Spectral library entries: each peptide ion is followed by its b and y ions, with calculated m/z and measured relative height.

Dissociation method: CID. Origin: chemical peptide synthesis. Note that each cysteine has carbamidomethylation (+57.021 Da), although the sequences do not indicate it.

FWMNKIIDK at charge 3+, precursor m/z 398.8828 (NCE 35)
147.113 4 y1
244.658 4 y4^2
262.140 3 y2
308.705 1 y5^2
334.155 22 b2
365.727 5 y6^2
375.224 15 y3
410.712 2 b6^2
431.247 100 y7^2
488.308 6 y4
524.768 30 b8^2
616.403 1 y5
707.333 4 b5
730.446 1 y6
820.417 1 b6

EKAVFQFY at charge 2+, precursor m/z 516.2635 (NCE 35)
182.081 38 y1
258.145 6 b2
329.150 78 y2
425.727 12 b7^2
428.250 32 b4
457.208 40 y3
575.319 9 b5
604.277 100 y4
703.377 27 b6
774.382 17 y6
850.446 30 b7

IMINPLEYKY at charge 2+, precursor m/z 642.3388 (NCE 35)
245.132 41 b2
310.176 12 y2
358.216 11 b3
406.713 4 y6^2
463.735 1 y7^2
472.259 22 b4
473.239 34 y3
520.277 15 y8^2
551.802 9 b9^2
569.312 3 b5
585.797 7 y9^2
602.282 14 y4
682.396 8 b6
715.366 2 y5
811.438 21 b7
812.419 81 y6
926.462 63 y7
974.502 18 b8
1039.546 100 y8
1102.597 8 b9
1170.586 8 y9

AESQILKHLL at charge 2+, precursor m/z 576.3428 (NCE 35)
201.087 10 b2
245.186 12 y2
288.119 4 b3
382.245 21 y3
416.178 5 b4
432.787 3 y7^2
454.253 26 b8^2
476.303 71 y8^2
510.340 100 y4
529.262 12 b5
540.824 6 y9^2
623.424 28 y5
642.346 9 b6
736.508 16 y6
770.441 3 b7
864.567 3 y7
907.500 7 b8
951.599 10 y8
1020.584 3 b9

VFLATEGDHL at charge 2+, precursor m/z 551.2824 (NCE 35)
247.144 41 b2
269.161 2 y2
360.228 21 b3
371.672 1 y7^2
384.188 4 y3
428.214 10 y8^2
431.265 18 b4
441.209 18 y4
485.735 42 b9^2
501.748 9 y9^2
532.313 27 b5
570.252 15 y5
661.356 9 b6
671.299 48 y6
718.377 3 b7
742.337 62 y7
833.404 2 b8
855.421 100 y8
970.463 4 b9
1002.489 4 y9